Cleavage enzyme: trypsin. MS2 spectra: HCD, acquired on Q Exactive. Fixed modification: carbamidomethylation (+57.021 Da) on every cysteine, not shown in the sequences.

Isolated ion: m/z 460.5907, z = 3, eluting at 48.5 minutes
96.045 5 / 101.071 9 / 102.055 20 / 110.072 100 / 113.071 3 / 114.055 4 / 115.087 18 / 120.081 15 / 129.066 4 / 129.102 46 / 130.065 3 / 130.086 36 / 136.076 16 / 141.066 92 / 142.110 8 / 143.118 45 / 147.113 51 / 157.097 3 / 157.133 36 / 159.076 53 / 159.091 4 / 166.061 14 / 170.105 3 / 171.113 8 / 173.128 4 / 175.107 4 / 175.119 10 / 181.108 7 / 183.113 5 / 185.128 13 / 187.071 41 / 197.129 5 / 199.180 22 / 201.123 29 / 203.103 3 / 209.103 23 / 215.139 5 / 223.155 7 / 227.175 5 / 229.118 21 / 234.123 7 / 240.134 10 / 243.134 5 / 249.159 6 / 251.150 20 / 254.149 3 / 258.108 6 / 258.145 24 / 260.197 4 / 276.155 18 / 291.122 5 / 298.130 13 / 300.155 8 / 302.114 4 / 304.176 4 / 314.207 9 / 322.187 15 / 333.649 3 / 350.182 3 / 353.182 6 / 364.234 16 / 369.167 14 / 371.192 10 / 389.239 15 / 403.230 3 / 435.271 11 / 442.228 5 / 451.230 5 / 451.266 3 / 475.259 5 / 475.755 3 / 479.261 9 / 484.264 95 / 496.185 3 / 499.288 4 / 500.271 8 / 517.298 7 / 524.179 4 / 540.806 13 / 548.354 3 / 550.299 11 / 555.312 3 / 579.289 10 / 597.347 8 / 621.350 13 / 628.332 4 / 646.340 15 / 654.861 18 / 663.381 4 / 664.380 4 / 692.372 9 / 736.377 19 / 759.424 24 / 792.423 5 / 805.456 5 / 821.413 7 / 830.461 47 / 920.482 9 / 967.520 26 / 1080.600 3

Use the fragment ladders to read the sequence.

The precursor has m/z 460.5907 and charge 3+, which gives a neutral mass of 1378.750 Da.

Take water plus a proton (19.018) as the start and read the y series from the C-terminus:
y1 147.113: +128.095 = K
y2 276.155: +129.042 = E
y3 389.239: +113.084 = L/I
y4 517.298: +128.059 = Q
y5 646.340: +129.042 = E
y6 759.424: +113.084 = L/I
y7 830.461: +71.037 = A
y8 967.520: +137.059 = H
y9 1080.600: +113.080 = L/I
From the last y ion to the whole peptide (MH+): 299.16 = a gap that could be L/I + W

The b-ion series, read from the N-terminus, with a start of 1.007 (one proton):
b? 187.071: +186.064 = a gap that could be W, or A + D, or E + G
b? 300.155: +113.084 = L/I
b? 550.299: +250.144 = a gap that could be H + L/I

The steps fix {186.064}LLHALEQLEK, where a mass stands for residues that they leave open. Any L could be I.

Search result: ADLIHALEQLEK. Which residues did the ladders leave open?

186.064 Da is AD, whose residues add up to 186.064.
Peptide mass: 1378.746 Da (calculated).

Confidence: 99%
Annotated peaks:
ion	m/z
y1	147.113
y2	276.155
y3	389.239
y4	517.298
y5	646.340
y6	759.424
y7	830.461
y8	967.520
y8^2+	484.264
y9	1080.600
y9^2+	540.806
y10^2+	597.347
y11^2+	654.861
b2	187.071
b3	300.155
b5	550.299
y1-H2O	129.102
y1-NH3	130.086
y2-H2O	258.145
y4-H2O	499.288
y4-NH3	500.271
y5-H2O	628.332
y8-H2O^2+	475.259
y8-NH3^2+	475.755
a2	159.076
int AL-CO	157.133
int HA-CO	181.108
int AL	185.128
int LI-CO	199.180
int DL-CO	201.123
int HA	209.103
int LE-CO	215.139
int IH-CO	223.155
int LI	227.175
int DL	229.118
int LE	243.134
int IH	251.150
int EQ	258.108
int IHA	322.187
int LEQ-H2O	353.182
int LIH	364.234
int LEQ	371.192
int LIHA	435.271
int ALEQ	442.228
int HALE	451.230
int DLIH	479.261
imm Q	101.071
imm E	102.055
imm H	110.072